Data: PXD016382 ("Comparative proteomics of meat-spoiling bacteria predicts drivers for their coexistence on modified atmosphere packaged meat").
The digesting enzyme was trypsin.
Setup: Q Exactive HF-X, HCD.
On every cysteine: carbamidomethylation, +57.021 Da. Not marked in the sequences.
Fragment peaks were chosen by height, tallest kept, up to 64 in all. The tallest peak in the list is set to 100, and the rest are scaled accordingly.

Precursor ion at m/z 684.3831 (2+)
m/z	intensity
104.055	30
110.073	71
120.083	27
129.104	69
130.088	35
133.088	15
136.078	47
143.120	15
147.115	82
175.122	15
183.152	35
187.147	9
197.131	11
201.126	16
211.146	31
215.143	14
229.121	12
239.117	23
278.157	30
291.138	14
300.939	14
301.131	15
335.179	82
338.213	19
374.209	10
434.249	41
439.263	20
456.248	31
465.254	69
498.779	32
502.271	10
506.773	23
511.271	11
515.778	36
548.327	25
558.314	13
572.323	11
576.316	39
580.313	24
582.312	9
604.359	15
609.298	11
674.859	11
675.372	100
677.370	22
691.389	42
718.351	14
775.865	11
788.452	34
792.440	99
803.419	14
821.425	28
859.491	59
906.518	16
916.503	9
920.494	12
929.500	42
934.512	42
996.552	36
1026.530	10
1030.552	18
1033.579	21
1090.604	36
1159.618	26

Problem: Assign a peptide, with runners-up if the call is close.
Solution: [Gln->pyro-Glu]-QLLTHTSGIVGMK (0.99)

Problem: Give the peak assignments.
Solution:
147.115,y1
278.157,y2
335.179,y3
434.249,y4
604.359,y6
691.389,y7
792.440,y8
929.500,y9
465.254,y9²⁺
1030.552,y10
515.778,y10²⁺
572.323,y11²⁺
338.213,b3
439.263,b4
576.316,b5
677.370,b6
821.425,b8
934.512,b9
1033.579,b10
1090.604,b11
129.104,y1-H2O
130.088,y1-NH3
456.248,y9-H2O²⁺
506.773,y10-H2O²⁺
558.314,b5-H2O
803.419,b8-H2O
916.503,b9-H2O
197.131,a2
548.327,a5
906.518,a9
675.372,p-H2O²⁺
187.147,internal LT-CO
215.143,internal LT
239.117,internal TH
104.055,immonium M
110.073,immonium H

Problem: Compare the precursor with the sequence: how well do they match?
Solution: Compared with the calculated m/z (684.3712), the error amounts to +17.4 ppm.